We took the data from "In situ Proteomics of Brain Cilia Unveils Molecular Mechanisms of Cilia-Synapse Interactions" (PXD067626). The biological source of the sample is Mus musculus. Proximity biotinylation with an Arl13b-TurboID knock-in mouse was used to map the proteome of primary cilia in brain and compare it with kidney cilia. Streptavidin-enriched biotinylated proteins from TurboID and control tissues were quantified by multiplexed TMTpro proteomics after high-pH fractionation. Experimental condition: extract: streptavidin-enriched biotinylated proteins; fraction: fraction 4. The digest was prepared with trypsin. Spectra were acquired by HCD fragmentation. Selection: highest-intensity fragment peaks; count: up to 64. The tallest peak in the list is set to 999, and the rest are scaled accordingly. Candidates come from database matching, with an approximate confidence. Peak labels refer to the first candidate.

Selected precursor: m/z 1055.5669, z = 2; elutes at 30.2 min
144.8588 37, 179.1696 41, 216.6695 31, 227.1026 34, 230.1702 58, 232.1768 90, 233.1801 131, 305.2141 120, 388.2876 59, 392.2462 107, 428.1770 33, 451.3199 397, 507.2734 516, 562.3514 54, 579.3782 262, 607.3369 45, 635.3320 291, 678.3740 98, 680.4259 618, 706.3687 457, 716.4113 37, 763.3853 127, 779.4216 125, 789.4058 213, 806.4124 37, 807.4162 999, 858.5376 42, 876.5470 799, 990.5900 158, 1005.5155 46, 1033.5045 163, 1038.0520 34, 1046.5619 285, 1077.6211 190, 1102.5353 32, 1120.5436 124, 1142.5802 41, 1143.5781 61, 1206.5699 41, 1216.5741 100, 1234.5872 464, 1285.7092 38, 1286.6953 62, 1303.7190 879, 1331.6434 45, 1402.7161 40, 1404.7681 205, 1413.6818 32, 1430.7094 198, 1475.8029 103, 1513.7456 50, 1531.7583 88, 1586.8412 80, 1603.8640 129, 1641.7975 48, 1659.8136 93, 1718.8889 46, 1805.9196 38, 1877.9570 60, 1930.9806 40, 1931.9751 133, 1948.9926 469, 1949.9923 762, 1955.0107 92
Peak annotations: 451.32 y1 +K[TMTpro], 579.38 y2 +Q, 680.43 y3 +T, 876.55 y5 +PV, 990.59 y6 +N, 1077.62 y7 +S, 1303.72 y9 +PE, 1404.77 y10 +T, 1475.80 y11 +A, 1603.86 y12 +Q, 1718.89 y13 +D, 392.25 b1 +[TMTpro]-S, 507.27 b2 +D, 635.33 b3 +Q, 706.37 b4 +A, 807.42 b5 +T, 1033.50 b7 +PE, 1120.54 b8 +S, 1234.59 b9 +N, 1331.64 b10 +P, 1430.71 b11 +V, 1531.76 b12 +T, 1659.81 b13 +Q, 562.35 y2-17, 858.54 y5-18, 1285.71 y9-18, 1286.70 y9-17, 1586.84 y12-17, 789.41 b5-18, 1102.54 b8-18, 1216.57 b9-18, 1413.68 b11-17, 1513.75 b12-18, 1641.80 b13-18, 607.34 a3, 678.37 a4, 779.42 a5, 1005.52 a7, 1402.72 a11, 1046.56 precursor-18^2+, 227.10 internal PE, 428.18 internal PESN, 305.21 whole tag
Peptide call: [TMTpro]-SDQATPESNPVTQK[TMTpro]
Est. probability: 99%
Monoisotopic mass: 2109.1199 Da
Precursor error: -0.3 ppm
Explained intensity: 79%
Cleavages seen: 12 of 13
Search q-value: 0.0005
From protein: Zinc finger ZZ-type and EF-hand domain-containing protein 1 (Zzef1, Q5SSH7)
Location: 2516-2529
Protein's organism: Mus musculus
Neutral mass: 2109.119 Da
Order not shown by the fragments: P6-E7